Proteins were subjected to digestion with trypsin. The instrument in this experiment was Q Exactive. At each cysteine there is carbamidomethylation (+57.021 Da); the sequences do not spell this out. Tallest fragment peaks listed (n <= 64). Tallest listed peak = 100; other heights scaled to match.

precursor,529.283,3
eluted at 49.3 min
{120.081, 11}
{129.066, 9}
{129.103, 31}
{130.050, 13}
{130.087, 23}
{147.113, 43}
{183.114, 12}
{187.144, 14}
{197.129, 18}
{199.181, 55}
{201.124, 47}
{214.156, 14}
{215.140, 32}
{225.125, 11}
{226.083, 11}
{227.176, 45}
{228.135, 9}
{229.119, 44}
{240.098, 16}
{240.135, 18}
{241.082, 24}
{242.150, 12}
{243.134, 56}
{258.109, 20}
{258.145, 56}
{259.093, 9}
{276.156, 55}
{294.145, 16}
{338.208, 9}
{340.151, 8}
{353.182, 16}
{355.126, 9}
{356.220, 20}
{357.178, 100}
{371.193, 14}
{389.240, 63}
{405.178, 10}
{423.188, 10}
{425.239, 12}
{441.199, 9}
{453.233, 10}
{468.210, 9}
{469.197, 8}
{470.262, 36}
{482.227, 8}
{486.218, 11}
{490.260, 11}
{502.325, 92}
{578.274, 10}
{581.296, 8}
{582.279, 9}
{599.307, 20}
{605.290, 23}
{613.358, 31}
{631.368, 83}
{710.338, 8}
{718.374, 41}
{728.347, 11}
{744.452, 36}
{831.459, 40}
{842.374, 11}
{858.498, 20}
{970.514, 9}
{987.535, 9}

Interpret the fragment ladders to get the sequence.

A precursor at m/z 529.283 with charge 3+ means a neutral mass of 1584.827 Da.

y-ion ladder, read starting at the C-terminus, from H2O plus a proton (19.018):
y1 147.113: +128.095 = K
y2 276.156: +129.043 = E
y3 389.240: +113.084 = L/I
y4 502.325: +113.085 = L/I
y5 631.368: +129.043 = E
y6 744.452: +113.084 = L/I
y7 858.498: +114.046 = N
y8 987.535: +129.037 = E
Whole peptide (MH+) minus the last y ion: 598.30 = residues not identified by this step

Take a proton (1.007) as the start and read the b series from the N-terminus:
b2 229.119: +228.112 = possibly D + L/I, or E + V, or M + P
b3 357.178: +128.059 = Q
b4 470.262: +113.084 = L/I
b5 599.307: +129.045 = E
b6 728.347: +129.040 = E

Partial sequence: <228.112>QLEENLELLEK. Read L as L or I.

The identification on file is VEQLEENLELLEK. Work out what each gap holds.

Gap 228.112 -> VE (228.111)
Calculated mass 1584.825 Da; observed 1584.827 Da.

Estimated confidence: 0.99
Peaks accounted for: y1-H2O = 129.103, y1-NH3 = 130.087, y1 = 147.113, internal LL-CO = 199.181, a2 = 201.124, internal QL-CO = 214.156, internal LE-CO = 215.140, internal LE-H2O = 225.125, internal LL = 227.176, internal NL = 228.135, b2 = 229.119, internal EQ-H2O = 240.098, internal EE-H2O = 241.082, internal QL = 242.150, internal LE = 243.134, internal EQ = 258.109, y2-H2O = 258.145, internal EE = 259.093, y2 = 276.156, internal LEL-H2O = 338.208, b3-NH3 = 340.151, internal EQL-H2O = 353.182, internal LEL = 356.220, b3 = 357.178, internal EQL = 371.193, y3 = 389.240, b4-NH3 = 453.233, b4 = 470.262, internal LEEN = 486.218, y4 = 502.325, b5-H2O = 581.296, b5-NH3 = 582.279, b5 = 599.307, y5-H2O = 613.358, y5 = 631.368, b6-H2O = 710.338, b6 = 728.347, y6 = 744.452, y7 = 858.498, y8-NH3 = 970.514, y8 = 987.535